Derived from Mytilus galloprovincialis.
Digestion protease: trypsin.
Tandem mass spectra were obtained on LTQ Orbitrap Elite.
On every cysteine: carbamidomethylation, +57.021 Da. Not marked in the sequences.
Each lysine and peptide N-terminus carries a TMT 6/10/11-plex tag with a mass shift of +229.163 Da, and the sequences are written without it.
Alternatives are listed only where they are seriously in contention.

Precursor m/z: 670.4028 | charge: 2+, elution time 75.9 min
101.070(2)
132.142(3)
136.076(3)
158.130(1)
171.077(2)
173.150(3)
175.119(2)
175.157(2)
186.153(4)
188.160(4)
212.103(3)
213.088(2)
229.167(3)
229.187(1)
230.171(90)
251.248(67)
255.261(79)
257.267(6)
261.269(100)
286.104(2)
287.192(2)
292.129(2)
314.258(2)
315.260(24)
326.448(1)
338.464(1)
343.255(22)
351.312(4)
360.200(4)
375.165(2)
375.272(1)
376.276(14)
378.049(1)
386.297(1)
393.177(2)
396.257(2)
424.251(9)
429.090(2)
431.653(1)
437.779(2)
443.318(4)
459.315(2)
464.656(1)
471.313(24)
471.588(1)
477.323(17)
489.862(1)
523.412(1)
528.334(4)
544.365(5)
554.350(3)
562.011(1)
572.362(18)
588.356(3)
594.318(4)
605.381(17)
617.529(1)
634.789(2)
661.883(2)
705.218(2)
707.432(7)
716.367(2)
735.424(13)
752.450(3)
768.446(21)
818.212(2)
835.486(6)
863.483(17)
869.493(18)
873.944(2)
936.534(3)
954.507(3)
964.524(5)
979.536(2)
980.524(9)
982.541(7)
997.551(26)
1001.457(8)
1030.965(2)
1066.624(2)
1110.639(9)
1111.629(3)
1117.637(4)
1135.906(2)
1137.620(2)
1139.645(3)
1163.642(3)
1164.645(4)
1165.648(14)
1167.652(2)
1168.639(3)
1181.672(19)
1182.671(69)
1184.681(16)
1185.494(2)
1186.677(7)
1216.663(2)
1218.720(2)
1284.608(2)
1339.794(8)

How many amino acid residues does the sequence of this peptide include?
7 residues.

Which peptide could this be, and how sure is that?
IQTYQTK
Estimated confidence: 0.98

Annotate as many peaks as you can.
230.17  tag ion
997.55  y(6)
315.26  a(1)
471.31  b(2)
343.26  b(1)
768.45  y(4)
869.49  y(5)
572.36  b(3)
605.38  y(3)
477.32  y(2)
863.48  b(5)
376.28  y(1)
735.42  b(4)
980.52  y(6)-NH3
1339.79  p
707.43  a(4)
835.49  a(5)
544.37  a(3)
964.52  b(6)
443.32  a(2)
588.36  y(3)-NH3
136.08  imm. Y
936.53  a(6)
554.35  b(3)-H2O
393.18  internal QTY
979.54  y(6)-H2O
101.07  imm. Q
375.17  internal QTY-H2O
661.88  p-NH3^2+
459.32  y(2)-H2O

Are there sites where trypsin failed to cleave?
The peptide contains none.

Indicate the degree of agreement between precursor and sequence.
Calculation gives m/z 670.4029, hence an error of -0.2 ppm.

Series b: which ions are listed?
b1, b2, b3, b4, b5 and b6.